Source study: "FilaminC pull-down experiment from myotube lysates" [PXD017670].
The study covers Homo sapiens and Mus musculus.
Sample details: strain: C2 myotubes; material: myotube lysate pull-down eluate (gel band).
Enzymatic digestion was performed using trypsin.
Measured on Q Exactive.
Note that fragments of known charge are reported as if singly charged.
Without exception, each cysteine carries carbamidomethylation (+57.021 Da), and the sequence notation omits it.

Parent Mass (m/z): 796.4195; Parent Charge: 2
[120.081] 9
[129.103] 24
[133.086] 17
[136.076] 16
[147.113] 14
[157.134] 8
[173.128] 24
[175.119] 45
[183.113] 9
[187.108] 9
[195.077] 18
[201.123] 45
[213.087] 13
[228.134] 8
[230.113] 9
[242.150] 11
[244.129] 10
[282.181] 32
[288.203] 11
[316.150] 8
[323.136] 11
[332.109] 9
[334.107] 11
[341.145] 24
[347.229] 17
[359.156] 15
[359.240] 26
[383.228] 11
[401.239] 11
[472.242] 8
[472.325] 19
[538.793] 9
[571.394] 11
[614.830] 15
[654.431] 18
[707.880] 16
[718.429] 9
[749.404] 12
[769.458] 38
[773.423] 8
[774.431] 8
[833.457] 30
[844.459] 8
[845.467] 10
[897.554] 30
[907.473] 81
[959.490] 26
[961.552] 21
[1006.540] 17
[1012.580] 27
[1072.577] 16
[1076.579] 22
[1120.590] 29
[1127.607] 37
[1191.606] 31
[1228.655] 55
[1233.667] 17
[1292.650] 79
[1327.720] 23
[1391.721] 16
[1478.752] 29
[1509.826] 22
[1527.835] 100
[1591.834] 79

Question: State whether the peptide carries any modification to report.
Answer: Yes - oxidation on M9.

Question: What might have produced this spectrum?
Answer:
1) LSVTDDKDM[Oxidation]VLALR (near certain, 99%)

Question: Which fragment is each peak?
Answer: 173.128 a2 | 175.119 y1 | 183.113 b2-H2O | 201.123 b2 | 282.181 b3-H2O | 288.203 y2 | 316.150 int. VTD | 332.109 int. TDD | 359.156 int. DDK | 359.240 y3 | 383.228 b4-H2O | 401.239 b4 | 472.325 y4 | 538.793 y9 2+ | 571.394 y5 | 654.431 y6-CH4SO | 718.429 y6 | 769.458 y7-CH4SO | 833.457 y7 | 897.554 y8-CH4SO | 961.552 y8 | 1012.580 y9-CH4SO | 1076.579 y9 | 1127.607 y10-CH4SO | 1191.606 y10 | 1228.655 y11-CH4SO | 1292.650 y11 | 1327.720 y12-CH4SO | 1391.721 y12 | 1478.752 y13 | 1591.834 p

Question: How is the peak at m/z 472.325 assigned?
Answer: m/z 472.325 represents y4, namely the last 4 residues (LALR), charge 1+.